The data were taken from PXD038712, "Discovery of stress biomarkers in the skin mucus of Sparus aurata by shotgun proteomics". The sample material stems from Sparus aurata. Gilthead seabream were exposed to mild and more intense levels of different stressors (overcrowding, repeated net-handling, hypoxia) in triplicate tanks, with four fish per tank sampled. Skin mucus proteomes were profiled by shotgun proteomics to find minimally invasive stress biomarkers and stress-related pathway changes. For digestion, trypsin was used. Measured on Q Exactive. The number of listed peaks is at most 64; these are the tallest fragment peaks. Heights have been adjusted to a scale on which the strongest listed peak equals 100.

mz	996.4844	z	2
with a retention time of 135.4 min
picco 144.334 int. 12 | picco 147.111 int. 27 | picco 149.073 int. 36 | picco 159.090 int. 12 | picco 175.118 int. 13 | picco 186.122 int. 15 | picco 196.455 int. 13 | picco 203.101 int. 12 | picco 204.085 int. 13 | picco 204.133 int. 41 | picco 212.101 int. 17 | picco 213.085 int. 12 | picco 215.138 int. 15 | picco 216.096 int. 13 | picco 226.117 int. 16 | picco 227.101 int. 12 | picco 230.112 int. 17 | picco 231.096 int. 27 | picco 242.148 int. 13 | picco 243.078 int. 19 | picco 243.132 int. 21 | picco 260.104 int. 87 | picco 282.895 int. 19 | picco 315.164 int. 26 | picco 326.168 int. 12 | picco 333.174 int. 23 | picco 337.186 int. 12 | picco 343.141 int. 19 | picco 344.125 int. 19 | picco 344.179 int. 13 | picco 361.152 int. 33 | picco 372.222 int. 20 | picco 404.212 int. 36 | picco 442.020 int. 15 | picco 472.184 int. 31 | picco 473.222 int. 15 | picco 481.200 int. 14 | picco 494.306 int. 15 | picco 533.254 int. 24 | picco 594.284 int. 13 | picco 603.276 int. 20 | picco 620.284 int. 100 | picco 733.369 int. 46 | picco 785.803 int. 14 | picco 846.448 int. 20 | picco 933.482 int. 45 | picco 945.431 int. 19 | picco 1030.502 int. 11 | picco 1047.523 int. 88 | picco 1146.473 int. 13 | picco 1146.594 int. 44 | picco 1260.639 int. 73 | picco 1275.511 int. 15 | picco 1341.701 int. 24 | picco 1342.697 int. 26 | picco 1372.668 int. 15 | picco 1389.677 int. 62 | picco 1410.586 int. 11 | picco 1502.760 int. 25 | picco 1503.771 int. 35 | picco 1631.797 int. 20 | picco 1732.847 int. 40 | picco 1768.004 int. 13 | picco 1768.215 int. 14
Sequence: MQTELENVNSLLSEAEGK
Probability correct: 0.99
PTMs: none
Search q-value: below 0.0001
Protein match: Myosin-9 (MYH9, A0A671YDP7)
Neutral mass: 1990.954 Da
Identified fragments: 147.111: y1 | 186.122: y2-H2O | 203.101: TE-CO internal | 204.133: y2 | 212.101: QT-H2O internal | 213.085: TE-H2O internal | 215.138: EL-CO internal | 230.112: QT internal | 231.096: TE internal | 243.078: b2-NH3 | 243.132: EL internal | 260.104: b2 | 315.164: y3-H2O | 326.168: TEL-H2O internal | 333.174: y3 | 343.141: b3-H2O | 344.125: b3-NH3 | 344.179: TEL internal | 361.152: b3 | 404.212: y4 | 472.184: b4-H2O | 473.222: TELE internal | 533.254: y5 | 603.276: b5 | 620.284: y6 | 733.369: y7 | 846.448: y8 | 933.482: y9 | 945.431: b8 | 1030.502: y10-NH3 | 1047.523: y10 | 1146.594: y11 | 1260.639: y12 | 1372.668: b12 | 1389.677: y13 | 1502.760: y14 | 1503.771: y14 iso1 | 1631.797: y15 | 1732.847: y16